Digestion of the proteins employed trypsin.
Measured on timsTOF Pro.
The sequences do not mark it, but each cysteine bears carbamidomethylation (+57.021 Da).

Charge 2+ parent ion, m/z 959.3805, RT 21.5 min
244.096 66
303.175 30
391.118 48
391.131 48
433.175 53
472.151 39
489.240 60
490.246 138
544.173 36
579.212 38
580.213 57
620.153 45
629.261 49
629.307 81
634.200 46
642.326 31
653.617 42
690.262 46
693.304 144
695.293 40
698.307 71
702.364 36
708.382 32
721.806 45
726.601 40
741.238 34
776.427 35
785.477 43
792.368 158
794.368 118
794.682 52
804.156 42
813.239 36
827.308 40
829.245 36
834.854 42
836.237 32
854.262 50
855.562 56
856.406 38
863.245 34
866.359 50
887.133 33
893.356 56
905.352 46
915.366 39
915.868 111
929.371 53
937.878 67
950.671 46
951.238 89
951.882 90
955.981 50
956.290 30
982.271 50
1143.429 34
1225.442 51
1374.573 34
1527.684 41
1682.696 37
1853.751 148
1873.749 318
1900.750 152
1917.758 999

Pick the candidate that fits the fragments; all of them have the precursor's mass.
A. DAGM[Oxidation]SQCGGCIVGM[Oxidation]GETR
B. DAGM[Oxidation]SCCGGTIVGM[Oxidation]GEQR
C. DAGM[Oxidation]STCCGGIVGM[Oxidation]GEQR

C, DAGM[Oxidation]STCCGGIVGM[Oxidation]GEQR. Totals of matched b and y ions: 3 for A, 8 for B and 10 for C.

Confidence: very high
Fragment assignments:
303.175	y2
489.240	y4
693.304	y6
792.368	y7
866.359	y16++
244.096	b3
391.131	b4
579.212	b6
956.290	b9
1225.442	b12
629.307	y6-CH4SO
893.356	y17-NH3++
1917.758	parent